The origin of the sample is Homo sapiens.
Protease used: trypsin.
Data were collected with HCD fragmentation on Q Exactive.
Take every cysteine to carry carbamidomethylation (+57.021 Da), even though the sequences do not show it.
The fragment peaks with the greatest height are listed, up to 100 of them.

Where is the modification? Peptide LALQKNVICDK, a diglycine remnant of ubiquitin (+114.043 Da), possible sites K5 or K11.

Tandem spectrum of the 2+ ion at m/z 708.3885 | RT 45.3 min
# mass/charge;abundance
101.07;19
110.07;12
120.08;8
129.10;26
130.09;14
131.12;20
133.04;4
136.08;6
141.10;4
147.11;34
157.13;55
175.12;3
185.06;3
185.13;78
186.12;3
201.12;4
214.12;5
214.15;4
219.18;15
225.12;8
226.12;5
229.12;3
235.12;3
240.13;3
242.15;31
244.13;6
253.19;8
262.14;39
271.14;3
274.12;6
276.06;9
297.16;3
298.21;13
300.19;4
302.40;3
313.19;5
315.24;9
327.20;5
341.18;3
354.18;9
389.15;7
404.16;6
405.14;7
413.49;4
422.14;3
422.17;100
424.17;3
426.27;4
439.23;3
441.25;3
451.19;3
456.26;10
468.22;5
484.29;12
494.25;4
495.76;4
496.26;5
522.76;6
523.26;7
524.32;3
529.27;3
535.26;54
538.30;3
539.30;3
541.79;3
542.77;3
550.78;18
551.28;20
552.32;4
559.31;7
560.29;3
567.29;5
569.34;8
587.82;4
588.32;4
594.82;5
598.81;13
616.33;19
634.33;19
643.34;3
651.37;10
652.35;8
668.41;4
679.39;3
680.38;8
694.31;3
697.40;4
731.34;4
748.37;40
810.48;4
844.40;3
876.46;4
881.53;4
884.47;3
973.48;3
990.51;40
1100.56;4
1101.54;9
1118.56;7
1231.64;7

The site is K5, and the peptide is written LALQK[+114.0429]NVICDK. y2 at 262.14, y3 at 422.17 and y4 at 535.26 will fit K5 but will not fit K11.

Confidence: almost certain, 99%
Peak labels: Imm-Q at 101.07 | y1-H2O at 129.10 | y1-NH3 at 130.09 | Imm-C(cam) at 133.04 | y1 at 147.11 | a2 at 157.13 | b2 at 185.13 | internal NV-CO at 186.12 | internal NV at 214.12 | internal LQ-CO at 214.15 | internal LQ at 242.15 | y2-H2O at 244.13 | y2 at 262.14 | internal IC at 274.12 | internal CD at 276.06 | b3 at 298.21 | internal ALQ at 313.19 | internal NVI at 327.20 | internal ICD at 389.15 | y3-H2O at 404.16 | y3-NH3 at 405.14 | y3 at 422.17 | b4 at 426.27 | internal K[+114.0429]NV at 456.26 | internal LQK[+114.0429] at 484.29 | y7 2+ at 495.76 | y4 at 535.26 | y8-H2O 2+ at 550.78 | y8-NH3 2+ at 551.28 | internal K[+114.0429]NVI at 569.34 | y9 2+ at 616.33 | y5 at 634.33 | b5 at 668.41 | y6-NH3 at 731.34 | y6 at 748.37 | b7 at 881.53 | y7-NH3 at 973.48 | y7 at 990.51 | y8-H2O at 1100.56 | y8-NH3 at 1101.54 | y8 at 1118.56 | y9 at 1231.64